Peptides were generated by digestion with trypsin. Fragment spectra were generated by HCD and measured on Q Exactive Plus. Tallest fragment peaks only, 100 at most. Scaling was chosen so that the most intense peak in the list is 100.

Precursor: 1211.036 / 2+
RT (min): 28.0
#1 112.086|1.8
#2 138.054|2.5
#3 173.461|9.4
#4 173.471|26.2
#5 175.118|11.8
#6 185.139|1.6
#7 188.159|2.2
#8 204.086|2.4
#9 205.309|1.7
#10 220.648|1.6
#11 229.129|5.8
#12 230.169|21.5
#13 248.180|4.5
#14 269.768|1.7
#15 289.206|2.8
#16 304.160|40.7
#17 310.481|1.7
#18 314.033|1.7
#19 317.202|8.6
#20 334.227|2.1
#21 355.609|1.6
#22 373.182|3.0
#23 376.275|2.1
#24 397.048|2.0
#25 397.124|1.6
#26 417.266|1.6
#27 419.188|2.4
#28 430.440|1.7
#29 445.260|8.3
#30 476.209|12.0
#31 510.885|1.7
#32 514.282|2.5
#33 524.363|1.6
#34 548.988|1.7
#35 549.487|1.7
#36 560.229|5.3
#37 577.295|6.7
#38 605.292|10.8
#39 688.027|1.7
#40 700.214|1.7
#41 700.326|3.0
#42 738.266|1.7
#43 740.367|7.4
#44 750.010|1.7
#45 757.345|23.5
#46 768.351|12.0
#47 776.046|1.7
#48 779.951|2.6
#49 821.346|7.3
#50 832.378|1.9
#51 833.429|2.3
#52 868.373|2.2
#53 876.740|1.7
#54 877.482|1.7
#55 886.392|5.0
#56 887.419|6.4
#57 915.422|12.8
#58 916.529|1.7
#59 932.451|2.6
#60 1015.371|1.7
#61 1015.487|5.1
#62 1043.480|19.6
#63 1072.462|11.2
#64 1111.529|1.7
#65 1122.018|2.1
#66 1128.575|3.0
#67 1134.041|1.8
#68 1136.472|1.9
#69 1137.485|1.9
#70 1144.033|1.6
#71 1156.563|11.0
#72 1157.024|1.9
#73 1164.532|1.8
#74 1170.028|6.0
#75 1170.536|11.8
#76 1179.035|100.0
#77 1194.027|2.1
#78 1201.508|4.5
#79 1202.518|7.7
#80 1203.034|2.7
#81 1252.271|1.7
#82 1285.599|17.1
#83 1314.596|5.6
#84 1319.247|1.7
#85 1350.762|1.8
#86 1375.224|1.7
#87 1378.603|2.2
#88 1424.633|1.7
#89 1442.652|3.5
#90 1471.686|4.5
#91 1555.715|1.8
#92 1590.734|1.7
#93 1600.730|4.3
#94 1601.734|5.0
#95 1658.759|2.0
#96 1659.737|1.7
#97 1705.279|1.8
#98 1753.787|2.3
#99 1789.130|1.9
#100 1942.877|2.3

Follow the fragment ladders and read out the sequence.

The precursor ion at m/z 1211.036 carries charge 2+, so its neutral mass is 2420.057 Da.

Start at 19.018 (water plus a proton) and follow the y series from the C-terminus:
y1 175.118: +156.100 = R
y2 304.160: +129.042 = E
y3 419.188: +115.028 = D
y 821.346: +402.158 = a gap that this step does not resolve
y 1136.472: +315.126 = a gap consistent with E + W
y 1378.603: +242.131 = a gap consistent with E + L/I
Subtracting the last y ion from MH+: 1042.46 = a gap that this step does not resolve

b ions, from the N-terminus, starting at a proton (1.007):
b1 317.202: +316.195 = S with the terminal +229.16
b2 445.260: +128.058 = Q
b3 605.292: +160.032 = C(+57.02)
b4 768.351: +163.059 = Y
b5 915.422: +147.071 = F
b6 1043.480: +128.058 = Q
b7 1156.563: +113.083 = L/I
b8 1285.599: +129.036 = E
b9 1471.686: +186.087 = W
b10 1600.730: +129.044 = E

That gives (tmt)-SQC(cam)YFQLEWE[402.158]DER; these steps do not settle the rest. Any L could be I.

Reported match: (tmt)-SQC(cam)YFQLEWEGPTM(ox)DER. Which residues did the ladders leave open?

Gap 402.158 -> GPTM(ox) (402.157)
Whole peptide: calculated 2420.062 Da, measured 2420.057.

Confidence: almost certain
Fragment annotation: 1179.035 [p-CH4SO²⁺], 304.160 [y2], 757.345 [y7-CH4SO], 230.169 [intact tag], 1043.480 [b6], 1285.599 [b8], 915.422 [b5], 768.351 [b4], 175.118 [y1], 1072.462 [y9-CH4SO], 1156.563 [b7], 605.292 [b3], 317.202 [b1], 445.260 [b2], 1202.518 [p-NH3²⁺], 821.346 [y7], 577.295 [a3], 1314.596 [y11-CH4SO], 560.229 [y9-NH3²⁺], 1015.487 [a6], 886.392 [y8-CH4SO], 1601.734 [b10 M+1], 1201.508 [y10-CH4SO], 1471.686 [b9], 1600.730 [b10], 1442.652 [y12-CH4SO], 1128.575 [a7], 700.326 [y6-CH4SO], 289.206 [a1], 419.188 [y3], 1378.603 [y11], 1137.485 [y9 M+1], 1136.472 [y9], 112.086 [imm. R-NH3], 417.266 [a2]